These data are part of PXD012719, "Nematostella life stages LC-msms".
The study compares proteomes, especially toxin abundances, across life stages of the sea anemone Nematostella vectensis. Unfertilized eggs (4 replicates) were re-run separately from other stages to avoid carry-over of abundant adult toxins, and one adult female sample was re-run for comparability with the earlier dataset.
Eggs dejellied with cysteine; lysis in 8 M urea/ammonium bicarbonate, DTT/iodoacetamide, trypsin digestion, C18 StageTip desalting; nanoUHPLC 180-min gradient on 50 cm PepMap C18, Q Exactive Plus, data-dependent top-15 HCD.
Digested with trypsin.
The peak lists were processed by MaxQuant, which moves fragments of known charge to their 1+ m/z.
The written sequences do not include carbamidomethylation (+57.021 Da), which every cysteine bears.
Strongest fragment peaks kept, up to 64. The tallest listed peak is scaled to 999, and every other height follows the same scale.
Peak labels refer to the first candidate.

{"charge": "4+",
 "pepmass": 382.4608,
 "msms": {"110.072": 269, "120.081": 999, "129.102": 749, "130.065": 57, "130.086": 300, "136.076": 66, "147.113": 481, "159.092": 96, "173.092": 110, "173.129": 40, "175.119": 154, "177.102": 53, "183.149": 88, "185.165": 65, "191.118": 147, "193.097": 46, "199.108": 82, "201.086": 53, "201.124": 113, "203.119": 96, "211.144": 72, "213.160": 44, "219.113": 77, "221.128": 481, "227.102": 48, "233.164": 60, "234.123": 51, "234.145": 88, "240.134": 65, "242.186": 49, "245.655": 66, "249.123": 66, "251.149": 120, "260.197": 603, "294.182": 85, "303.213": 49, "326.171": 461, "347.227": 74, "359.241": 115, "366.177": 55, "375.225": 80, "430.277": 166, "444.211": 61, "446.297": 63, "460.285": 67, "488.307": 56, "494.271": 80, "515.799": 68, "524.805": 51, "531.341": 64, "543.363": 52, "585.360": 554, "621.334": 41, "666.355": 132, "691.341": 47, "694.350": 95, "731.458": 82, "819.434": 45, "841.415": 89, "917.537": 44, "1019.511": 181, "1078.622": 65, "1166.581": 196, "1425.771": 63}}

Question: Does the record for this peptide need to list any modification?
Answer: The answer is no.

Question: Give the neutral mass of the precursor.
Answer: Evaluating 4 × (m/z − 1.00728) gives 1525.814 Da.

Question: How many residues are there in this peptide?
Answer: It contains 13 residues.

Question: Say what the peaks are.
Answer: [(147.113, "y1 +K"), (260.197, "y2 +L"), (375.225, "y3 +D"), (488.307, "y4 +L"), (585.360, "y5 +P"), (1078.622, "y9"), (1425.771, "y12 +FAE"), (249.123, "b2 +TF"), (129.102, "y1-H2O"), (130.086, "y1-NH3"), (242.186, "y2-H2O"), (221.128, "a2"), (173.092, "internal-AE-CO"), (183.149, "internal-PL-CO"), (191.118, "internal-FA-CO"), (201.086, "internal-AE"), (211.144, "internal-PL"), (219.113, "internal-FA"), (251.149, "internal-LH"), (326.171, "internal-PLD"), (366.177, "internal-DLH"), (444.211, "internal-AEKD"), (494.271, "internal-KDLH"), (110.072, "imm. H"), (120.081, "imm. F")]

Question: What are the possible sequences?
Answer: TFAEKDLHPLDLK - 0.99

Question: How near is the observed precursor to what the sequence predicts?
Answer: theoretical_mz=382.4608; error=0.0 ppm.